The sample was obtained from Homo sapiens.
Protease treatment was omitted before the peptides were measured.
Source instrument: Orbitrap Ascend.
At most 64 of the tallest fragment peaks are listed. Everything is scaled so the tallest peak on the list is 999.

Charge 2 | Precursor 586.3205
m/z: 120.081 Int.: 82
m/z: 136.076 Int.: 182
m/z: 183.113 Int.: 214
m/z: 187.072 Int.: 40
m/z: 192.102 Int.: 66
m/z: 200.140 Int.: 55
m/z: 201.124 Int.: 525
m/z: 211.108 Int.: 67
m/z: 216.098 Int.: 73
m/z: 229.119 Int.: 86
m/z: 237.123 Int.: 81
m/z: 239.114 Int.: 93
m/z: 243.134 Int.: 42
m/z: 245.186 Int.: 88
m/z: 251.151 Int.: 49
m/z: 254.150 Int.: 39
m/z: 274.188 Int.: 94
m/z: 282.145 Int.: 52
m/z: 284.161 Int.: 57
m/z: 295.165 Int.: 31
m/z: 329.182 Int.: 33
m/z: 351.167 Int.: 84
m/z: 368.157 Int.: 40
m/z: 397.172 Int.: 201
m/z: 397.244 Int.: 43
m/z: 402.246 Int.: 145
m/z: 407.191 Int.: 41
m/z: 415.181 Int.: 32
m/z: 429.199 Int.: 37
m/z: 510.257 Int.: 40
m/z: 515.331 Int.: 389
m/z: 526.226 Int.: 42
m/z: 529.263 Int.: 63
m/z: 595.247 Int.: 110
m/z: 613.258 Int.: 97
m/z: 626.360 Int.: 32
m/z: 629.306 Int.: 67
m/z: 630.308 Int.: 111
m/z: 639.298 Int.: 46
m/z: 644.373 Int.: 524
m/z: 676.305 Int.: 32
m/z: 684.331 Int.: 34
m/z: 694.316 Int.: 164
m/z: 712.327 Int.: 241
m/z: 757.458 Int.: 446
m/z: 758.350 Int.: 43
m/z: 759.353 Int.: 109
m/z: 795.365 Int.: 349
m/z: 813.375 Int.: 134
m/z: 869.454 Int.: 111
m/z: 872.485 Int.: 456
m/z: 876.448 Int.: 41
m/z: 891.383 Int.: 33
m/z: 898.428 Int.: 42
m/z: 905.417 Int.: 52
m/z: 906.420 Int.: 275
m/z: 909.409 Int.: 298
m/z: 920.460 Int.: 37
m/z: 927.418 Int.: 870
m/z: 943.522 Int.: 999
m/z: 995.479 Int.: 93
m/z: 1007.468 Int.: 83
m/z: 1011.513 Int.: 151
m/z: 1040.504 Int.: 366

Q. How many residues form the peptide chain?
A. Peptide length = 10 residues.

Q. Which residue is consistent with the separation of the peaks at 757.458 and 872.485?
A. Here the gap is 115.027, a match for aspartate (D) with its residue mass of 115.027.

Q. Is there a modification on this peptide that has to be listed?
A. The answer is no.

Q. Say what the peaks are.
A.
| m/z | ion |
|---|---|
| 274.188 | y2 +RV |
| 402.246 | y3 +Q |
| 515.331 | y4 +L |
| 644.373 | y5 +E |
| 757.458 | y6 +L |
| 872.485 | y7 +D |
| 943.522 | y8 +A |
| 229.119 | b2 +EV |
| 415.181 | b4 +AD |
| 626.360 | y5-H2O |
| 211.108 | b2-H2O |
| 282.145 | b3-H2O |
| 397.172 | b4-H2O |
| 510.257 | b5-H2O |
| 639.298 | b6-H2O |
| 201.124 | a2 |
| 187.072 | internal AD |
| 243.134 | internal LE |
| 429.199 | internal ADLE |

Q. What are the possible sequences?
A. EVADLELQRV, probability 99%
Probably co-isolated: THEGTSVTNLL, 2+, precursor 586.30. Ions: b2 239.114, y2 245.186, b3 368.157, b5 526.226, b6 613.258, b7 712.327, b8 813.375, b9 927.418, b10 1040.504